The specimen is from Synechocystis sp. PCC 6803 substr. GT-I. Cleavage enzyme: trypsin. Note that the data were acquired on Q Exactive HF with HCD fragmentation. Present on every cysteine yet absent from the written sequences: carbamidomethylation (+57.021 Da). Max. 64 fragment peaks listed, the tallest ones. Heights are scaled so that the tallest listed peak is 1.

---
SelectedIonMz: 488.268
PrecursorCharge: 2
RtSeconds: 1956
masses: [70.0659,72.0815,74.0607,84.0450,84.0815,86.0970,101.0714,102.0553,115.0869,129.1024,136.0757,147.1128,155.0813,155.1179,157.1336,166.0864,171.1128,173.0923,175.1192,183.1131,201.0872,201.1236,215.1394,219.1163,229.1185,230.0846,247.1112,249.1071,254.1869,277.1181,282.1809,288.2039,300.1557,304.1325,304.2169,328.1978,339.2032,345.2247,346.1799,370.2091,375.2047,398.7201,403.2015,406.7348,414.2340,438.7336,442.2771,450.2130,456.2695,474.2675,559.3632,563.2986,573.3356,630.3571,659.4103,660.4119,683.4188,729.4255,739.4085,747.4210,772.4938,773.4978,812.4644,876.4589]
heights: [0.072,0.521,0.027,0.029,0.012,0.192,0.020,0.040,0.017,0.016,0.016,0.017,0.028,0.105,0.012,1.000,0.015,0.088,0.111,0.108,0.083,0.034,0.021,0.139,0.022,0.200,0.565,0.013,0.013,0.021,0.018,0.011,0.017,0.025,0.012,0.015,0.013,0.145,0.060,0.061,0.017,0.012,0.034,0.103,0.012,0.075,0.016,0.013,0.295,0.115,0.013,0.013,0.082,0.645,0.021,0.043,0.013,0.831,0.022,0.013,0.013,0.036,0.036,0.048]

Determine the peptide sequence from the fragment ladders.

The precursor ion (m/z 488.268, charge 2+) has a neutral mass of 974.521 Da.

y ladder, starting at 19.018 for water plus a proton, read from the C-terminus:
y1 175.1192: +156.1014 = R
y2 288.2039: +113.0847 = L/I
y3 345.2247: +57.0208 = G
y4 474.2675: +129.0428 = E
y5 573.3356: +99.0681 = V
y6 630.3571: +57.0215 = G
y7 729.4255: +99.0684 = V
y8 876.4589: +147.0334 = M(+15.99)
Remaining mass between the last y ion and MH+: 99.07 = V

In the b series, reading runs from the N-terminus and begins at a proton (1.007):
b2 247.1112: +246.1039 = possibly M(+15.99) + V (order not shown)
b3 346.1799: +99.0687 = V
b4 403.2015: +57.0216 = G

VM(+15.99)VGVEGIR matches; calculated mass 974.522 Da. The ladders do not distinguish L from I.

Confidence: 99%
Assignments: 72.0815: imm. V, 84.0450: imm. E-H2O, 86.0970: imm. L/I, 102.0553: imm. E, 171.1128: int GI, 175.1192: y1+, 183.1131: b2-CH4SO+, 201.1236: int VE-CO, 219.1163: a2+, 229.1185: int VE, 247.1112: b2+, 282.1809: b3-CH4SO+, 288.2039: y2+, 300.1557: int EGI, 304.1325: int M(+15.99)VG, 328.1978: y3-NH3+, 339.2032: b4-CH4SO+, 345.2247: y3+, 346.1799: b3+, 375.2047: a4+, 403.2015: b4+, 406.7348: y8-CH4SO++, 438.7336: y8++, 456.2695: p-CH4SO++, 474.2675: y4+, 573.3356: y5+, 630.3571: y6+, 729.4255: y7+, 812.4644: y8-CH4SO+, 876.4589: y8+